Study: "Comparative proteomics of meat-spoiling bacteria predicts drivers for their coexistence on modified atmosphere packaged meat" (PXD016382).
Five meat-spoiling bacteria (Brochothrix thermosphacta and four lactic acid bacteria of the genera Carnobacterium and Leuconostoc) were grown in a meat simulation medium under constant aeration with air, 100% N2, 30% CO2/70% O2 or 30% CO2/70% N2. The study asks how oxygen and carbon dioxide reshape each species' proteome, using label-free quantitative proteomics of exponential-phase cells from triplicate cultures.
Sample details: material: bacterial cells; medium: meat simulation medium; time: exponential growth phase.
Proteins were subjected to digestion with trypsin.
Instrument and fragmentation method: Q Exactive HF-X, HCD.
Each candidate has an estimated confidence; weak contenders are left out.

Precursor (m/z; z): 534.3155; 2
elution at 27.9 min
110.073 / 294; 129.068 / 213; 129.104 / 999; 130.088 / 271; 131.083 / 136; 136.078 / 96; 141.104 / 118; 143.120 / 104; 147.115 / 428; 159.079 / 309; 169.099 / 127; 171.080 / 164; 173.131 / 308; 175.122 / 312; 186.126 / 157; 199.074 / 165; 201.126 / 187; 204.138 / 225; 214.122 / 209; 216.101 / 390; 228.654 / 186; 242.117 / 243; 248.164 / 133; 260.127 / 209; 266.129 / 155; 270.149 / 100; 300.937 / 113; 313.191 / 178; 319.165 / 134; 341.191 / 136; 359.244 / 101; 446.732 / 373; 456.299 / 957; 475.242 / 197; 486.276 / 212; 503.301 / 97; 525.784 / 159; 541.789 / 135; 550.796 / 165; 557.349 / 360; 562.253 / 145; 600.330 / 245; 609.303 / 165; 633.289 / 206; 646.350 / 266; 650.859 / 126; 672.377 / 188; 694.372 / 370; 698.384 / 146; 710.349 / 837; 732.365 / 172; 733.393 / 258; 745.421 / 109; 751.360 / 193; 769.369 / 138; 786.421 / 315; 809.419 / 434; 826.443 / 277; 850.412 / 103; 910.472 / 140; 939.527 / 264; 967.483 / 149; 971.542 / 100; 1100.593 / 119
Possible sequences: {"KLQTYTSVK": "fairly high, 90%"}
Mods: none; Calculated monoisotopic mass: 1066.6023 Da; Precursor error: +13.3 ppm; Explained intensity: 13%; Bonds covered: 4 of 8; Taxon: Brochothrix thermosphacta
Assigned peaks: 130.088: y1-17; 136.078: imm. Y; 147.115: y1; 698.384: y6; 809.419: y7-17; 826.443: y7; 939.527: y8